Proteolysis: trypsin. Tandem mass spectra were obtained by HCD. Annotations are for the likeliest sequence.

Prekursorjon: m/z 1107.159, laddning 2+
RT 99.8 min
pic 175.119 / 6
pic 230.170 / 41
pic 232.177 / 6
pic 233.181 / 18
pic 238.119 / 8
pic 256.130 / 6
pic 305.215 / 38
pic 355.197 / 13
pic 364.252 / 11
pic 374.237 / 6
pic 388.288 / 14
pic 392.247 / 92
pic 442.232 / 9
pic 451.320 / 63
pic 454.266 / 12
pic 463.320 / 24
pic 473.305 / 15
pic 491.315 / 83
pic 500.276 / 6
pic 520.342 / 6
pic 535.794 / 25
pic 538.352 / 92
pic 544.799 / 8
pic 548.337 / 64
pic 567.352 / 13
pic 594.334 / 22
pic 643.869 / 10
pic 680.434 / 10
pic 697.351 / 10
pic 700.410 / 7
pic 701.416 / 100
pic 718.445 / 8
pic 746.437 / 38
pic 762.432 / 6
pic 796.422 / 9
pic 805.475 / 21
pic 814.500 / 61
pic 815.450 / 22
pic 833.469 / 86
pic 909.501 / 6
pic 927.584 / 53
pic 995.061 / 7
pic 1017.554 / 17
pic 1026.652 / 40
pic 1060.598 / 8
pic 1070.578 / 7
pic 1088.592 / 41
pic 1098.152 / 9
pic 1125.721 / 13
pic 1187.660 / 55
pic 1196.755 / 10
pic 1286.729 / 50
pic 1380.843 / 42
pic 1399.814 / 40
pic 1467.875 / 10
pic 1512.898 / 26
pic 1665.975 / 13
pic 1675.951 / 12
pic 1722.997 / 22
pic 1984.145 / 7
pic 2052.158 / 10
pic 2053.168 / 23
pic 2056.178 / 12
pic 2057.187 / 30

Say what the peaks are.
[(451.320, "y1"), (538.352, "y2"), (701.416, "y3"), (814.500, "y4"), (927.584, "y5"), (1026.652, "y6"), (1125.721, "y7"), (1196.755, "y8"), (1380.843, "y10"), (1467.875, "y11"), (1665.975, "y13"), (1722.997, "y14"), (392.247, "b1"), (491.315, "b2"), (548.337, "b3"), (746.437, "b5"), (833.469, "b6"), (1017.554, "b8"), (1088.592, "b9"), (1187.660, "b10"), (1286.729, "b11"), (1399.814, "b12"), (1512.898, "b13"), (1675.951, "b14"), (473.305, "b2-H2O"), (1070.578, "b9-H2O"), (364.252, "a1"), (463.320, "a2"), (520.342, "a3"), (718.445, "a5"), (805.475, "a6"), (1060.598, "a9"), (1098.152, "p-H2O++"), (238.119, "internal GPT-H2O"), (256.130, "internal GPT"), (355.197, "internal VGPT"), (454.266, "internal PSAVV"), (567.352, "internal PSAVVL"), (305.215, "tag ion")]

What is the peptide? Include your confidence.
[+304.2071]-SVGPTSPSAVVLLYSK[+304.2071]
How sure: 0.99

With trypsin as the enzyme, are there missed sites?
None.

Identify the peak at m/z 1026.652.
The signal at m/z 1026.652 corresponds to y6, namely the last 6 residues (VLLYSK), charge 1+.